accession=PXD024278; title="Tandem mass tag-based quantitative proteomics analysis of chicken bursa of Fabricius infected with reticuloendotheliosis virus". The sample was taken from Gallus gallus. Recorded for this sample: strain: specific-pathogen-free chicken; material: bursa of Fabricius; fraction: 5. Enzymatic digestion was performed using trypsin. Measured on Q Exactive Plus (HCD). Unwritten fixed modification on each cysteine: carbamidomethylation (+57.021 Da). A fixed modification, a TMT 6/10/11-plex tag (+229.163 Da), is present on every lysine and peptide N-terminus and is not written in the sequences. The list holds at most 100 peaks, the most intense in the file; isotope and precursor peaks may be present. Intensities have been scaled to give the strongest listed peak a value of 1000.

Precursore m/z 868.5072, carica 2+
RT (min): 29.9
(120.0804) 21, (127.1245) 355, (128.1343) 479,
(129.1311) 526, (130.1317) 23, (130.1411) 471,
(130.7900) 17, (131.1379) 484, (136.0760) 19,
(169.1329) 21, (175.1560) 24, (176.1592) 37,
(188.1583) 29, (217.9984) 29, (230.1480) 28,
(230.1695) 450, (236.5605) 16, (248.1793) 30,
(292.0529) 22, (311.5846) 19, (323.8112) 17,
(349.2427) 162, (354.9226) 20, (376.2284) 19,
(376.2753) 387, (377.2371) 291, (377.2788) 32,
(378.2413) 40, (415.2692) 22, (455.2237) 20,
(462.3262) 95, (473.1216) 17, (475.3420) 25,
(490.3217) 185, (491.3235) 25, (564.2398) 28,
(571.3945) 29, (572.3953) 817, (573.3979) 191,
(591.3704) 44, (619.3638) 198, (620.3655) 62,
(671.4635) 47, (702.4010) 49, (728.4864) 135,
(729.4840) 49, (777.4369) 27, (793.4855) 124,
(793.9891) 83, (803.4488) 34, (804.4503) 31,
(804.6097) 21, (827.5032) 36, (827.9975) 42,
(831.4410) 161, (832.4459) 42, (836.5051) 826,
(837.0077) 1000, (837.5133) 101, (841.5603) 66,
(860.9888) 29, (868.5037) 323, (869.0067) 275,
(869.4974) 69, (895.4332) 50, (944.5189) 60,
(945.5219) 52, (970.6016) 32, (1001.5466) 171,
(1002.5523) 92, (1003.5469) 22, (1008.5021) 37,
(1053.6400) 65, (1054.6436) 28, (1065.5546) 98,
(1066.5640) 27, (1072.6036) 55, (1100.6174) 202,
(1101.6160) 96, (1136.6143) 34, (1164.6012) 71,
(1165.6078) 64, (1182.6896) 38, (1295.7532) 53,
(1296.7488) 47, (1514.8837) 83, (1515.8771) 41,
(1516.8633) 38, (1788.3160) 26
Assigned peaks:
mz,ion
376.2753,y1 +K
475.3420,y2 +V
572.3953,y3 +P
671.4635,y4 +V
728.4864,y5 +G
841.5603,y6 +L
970.6016,y7 +E
377.2371,b1 +F
490.3217,b2 +I
619.3638,b3 +E
895.4332,b5 +M(ox)E
1065.5546,b7 +LG
1164.6012,b8 +V
1100.6174,y8-17
1182.6896,y9-64
702.4010,b4-64
831.4410,b5-64
1001.5466,b7-64
349.2427,a1
462.3262,a2
591.3704,a3
1136.6143,a8
836.5051,precursor-64(2+)
868.5037,precursor(2+)
120.0804,immonium F
230.1695,whole tag
127.1245,reporter ion
128.1343,reporter ion
129.1311,reporter ion
130.1317,reporter ion
130.1411,reporter ion
131.1379,reporter ion
377.2788,y1 M+1
378.2413,b1 M+1
491.3235,b2 M+1
573.3979,y3 M+1
620.3655,b3 M+1
729.4840,y5 M+1
832.4459,b5-64 M+1
837.0077,precursor-64(2+) M+1
837.5133,precursor-64(2+) M+2
869.0067,precursor(2+) M+1
1002.5523,b7-64 M+1
1003.5469,b7-64 M+2
1066.5640,b7 M+1
1101.6160,y8-17 M+1
1165.6078,b8 M+1
Top hit: FIEM(ox)ELGVPVK, probability 99%
Mods: oxidation on M4; Molecular formula: C75[13C]8H136N14[15N]2O21S; Calculated monoisotopic mass: 1734.9996 Da; Error: +0.2 ppm; Intensity explained: 86%; Bond coverage: 10 of 10; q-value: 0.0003; Species: Gallus gallus